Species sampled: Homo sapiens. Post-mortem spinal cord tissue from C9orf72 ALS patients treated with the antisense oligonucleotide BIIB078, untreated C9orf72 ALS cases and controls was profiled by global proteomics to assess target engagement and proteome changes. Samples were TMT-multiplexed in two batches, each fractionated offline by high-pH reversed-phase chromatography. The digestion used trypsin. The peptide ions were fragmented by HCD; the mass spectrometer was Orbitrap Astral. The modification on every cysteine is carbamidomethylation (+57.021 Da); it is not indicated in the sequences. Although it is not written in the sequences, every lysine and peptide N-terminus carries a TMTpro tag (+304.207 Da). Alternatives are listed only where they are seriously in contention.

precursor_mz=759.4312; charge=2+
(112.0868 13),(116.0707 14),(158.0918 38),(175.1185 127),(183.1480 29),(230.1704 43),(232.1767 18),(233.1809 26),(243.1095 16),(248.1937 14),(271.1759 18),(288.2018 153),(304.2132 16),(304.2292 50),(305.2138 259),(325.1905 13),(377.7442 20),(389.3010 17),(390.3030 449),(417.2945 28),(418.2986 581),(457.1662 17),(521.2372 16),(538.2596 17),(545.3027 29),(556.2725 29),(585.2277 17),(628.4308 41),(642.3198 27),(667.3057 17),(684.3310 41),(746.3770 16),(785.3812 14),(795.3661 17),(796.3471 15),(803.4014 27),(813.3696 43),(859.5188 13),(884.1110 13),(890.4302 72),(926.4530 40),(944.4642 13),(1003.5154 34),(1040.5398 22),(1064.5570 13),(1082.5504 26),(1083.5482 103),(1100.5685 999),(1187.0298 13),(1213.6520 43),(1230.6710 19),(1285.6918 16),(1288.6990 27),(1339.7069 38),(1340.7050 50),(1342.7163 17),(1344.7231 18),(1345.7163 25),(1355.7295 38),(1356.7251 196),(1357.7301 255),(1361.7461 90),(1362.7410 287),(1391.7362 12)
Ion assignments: y_1 = 175.1185 | y_2 = 288.2018 | y_4 = 545.3027 | y_6 = 746.3770 | y_7 = 803.4014 | y_8 = 890.4302 | y_9 = 1003.5154 | y_10 = 1100.5685 | b_1 = 418.2986 | b_3 = 628.4308 | b_6 = 859.5188 | b_9 = 1230.6710 | y_1-NH3 = 158.0918 | y_2-NH3 = 271.1759 | y_5-NH3 = 642.3198 | y_7-H2O = 785.3812 | y_10-H2O = 1082.5504 | y_10-NH3 = 1083.5482 | a_1 = 390.3030 | internal NQ = 243.1095 | internal PLSGSN = 556.2725 | imm(R-NH3) = 112.0868 | whole tag = 305.2138
ID: IPLSGSNQEIR, probability 99%
Modifications: only the fixed ones
Elemental formula: C59[13C]7H113N17[15N]2O21
Monoisotopic mass: 1516.8534 Da
Mass error: -3.7 ppm
Matched intensity: 64%
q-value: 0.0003
Protein's organism: Homo sapiens
Stretches of unproven order: Q8-E9